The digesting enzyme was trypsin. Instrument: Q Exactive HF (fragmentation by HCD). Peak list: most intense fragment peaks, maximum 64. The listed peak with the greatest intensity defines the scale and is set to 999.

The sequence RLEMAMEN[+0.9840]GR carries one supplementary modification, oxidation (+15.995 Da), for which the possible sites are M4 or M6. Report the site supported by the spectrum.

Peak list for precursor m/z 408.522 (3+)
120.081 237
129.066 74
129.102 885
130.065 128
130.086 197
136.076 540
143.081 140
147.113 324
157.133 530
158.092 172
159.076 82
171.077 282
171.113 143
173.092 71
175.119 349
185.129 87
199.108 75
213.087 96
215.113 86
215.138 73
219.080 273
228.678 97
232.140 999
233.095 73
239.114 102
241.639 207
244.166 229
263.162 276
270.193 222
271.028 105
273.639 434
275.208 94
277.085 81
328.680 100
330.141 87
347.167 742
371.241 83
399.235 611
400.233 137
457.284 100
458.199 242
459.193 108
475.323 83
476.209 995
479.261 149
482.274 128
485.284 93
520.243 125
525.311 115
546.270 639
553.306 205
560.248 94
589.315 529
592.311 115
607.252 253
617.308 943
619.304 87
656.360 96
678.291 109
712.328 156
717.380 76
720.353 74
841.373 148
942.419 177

The site turns out to be M4: RLEM[+15.9949]AMEN[+0.9840]GR. Compatible with b4^2+ at 273.639, b4 at 546.270 and b5 at 617.308: M4. Not compatible: M6.

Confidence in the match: secure, 99%
Marked peaks: y2 at 232.140 | y4 at 476.209 | b5 at 617.308 | y3 at 347.167 | b4 at 546.270 | b3 at 399.235 | a5 at 589.315 | b4^2+ at 273.639 | y1 at 175.119 | int M[+15.9949]A at 219.080 | y5 at 607.252 | y4-H2O at 458.199 | b2 at 270.193 | b5-CH4SO at 553.306 | y1-NH3 at 158.092 | b4-CH4SO at 482.274 | y6 at 678.291 | y3-NH3 at 330.141 | y2-NH3 at 215.113 | a3 at 371.241 | int EM[+15.9949] at 277.085